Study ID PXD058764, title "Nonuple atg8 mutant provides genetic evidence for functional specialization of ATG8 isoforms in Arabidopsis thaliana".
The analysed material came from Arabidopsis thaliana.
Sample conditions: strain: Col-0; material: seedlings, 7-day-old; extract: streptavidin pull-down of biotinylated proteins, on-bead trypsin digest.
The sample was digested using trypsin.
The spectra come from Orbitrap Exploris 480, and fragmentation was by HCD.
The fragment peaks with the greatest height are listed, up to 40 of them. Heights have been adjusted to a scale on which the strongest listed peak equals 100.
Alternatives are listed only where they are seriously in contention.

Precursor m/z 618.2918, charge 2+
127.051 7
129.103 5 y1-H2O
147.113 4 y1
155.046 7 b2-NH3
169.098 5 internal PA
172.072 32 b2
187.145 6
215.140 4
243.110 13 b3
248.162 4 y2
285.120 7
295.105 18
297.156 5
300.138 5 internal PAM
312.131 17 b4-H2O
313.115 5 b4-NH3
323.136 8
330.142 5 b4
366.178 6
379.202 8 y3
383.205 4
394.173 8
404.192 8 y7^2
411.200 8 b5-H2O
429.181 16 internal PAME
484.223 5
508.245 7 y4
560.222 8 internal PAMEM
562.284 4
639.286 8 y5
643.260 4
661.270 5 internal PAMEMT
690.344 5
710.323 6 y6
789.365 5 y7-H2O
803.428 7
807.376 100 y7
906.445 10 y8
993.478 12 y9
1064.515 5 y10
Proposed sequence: GNASVPAMEMTK
Assignment confidence: secure
Modifications: none | Theoretical neutral mass: 1234.5686 Da | Share of listed intensity explained: 76% | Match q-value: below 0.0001 | Order not shown by the fragments: G1-N2